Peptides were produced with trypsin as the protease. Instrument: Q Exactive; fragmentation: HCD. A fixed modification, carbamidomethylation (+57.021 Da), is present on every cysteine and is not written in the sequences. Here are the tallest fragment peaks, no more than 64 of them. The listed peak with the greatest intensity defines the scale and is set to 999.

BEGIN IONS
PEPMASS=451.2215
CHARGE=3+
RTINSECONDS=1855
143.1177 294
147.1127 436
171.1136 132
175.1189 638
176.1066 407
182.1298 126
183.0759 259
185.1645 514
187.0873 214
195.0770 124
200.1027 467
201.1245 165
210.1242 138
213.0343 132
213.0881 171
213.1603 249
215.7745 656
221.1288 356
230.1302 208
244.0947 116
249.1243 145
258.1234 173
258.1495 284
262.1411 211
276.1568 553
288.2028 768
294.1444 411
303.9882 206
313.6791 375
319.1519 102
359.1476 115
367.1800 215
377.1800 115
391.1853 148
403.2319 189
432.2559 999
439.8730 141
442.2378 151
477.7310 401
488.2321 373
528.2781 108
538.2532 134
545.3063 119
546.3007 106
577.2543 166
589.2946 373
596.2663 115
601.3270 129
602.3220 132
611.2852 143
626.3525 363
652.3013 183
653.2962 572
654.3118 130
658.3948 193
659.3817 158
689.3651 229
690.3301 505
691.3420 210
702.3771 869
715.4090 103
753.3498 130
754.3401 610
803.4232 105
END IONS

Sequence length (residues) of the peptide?
A total of 12 residues.

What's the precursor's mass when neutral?
The value is 1350.643 Da, the product of (m/z − 1.00728) and 3.

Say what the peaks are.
{"y1 +K": 147.1127, "y2 +E": 276.1568, "y3 +D": 391.1853, "y4 +P": 488.2321, "y5 +L": 601.3270, "y8++ +SEH": 477.7310, "y2-H2O": 258.1495, "y3-H2O++": 187.0873, "b2-NH3": 195.0770, "b6-H2O": 596.2663}

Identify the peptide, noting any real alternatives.
NPSVSEHLPDEK, confident

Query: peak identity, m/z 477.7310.
m/z 477.7310 = y8++; the last 8 residues (SEHLPDEK), charge 2+.

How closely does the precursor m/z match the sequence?
Calc. m/z 451.2211, error +0.8 ppm.